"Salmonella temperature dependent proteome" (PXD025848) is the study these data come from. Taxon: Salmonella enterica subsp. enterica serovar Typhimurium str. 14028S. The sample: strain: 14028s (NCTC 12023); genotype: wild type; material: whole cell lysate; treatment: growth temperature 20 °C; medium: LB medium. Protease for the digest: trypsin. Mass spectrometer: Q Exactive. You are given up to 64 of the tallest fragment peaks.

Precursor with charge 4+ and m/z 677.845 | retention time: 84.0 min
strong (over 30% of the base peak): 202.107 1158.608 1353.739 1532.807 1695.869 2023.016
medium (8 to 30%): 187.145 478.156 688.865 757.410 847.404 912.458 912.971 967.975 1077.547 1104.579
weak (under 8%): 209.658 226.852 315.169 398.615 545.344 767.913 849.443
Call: AVGESLEAQQYGVAFPKGSDELREK, highly likely
Molecular formula: C118H186N32O41; Calculated monoisotopic mass: 2707.3453 Da; Measured neutral mass: 2707.351 Da; Stretches of unproven order: A1-E7, A8-Q9, G12-V13, A14-F15, P16-E21, L22-K25
Annotated peaks: y4+ = 545.344 | y12++ = 688.865 | y16++ = 912.458 | y17-NH3++ = 967.975 | y10+ = 1158.608 | y14+ = 1532.807 | y15+ = 1695.869 | y18+ = 2023.016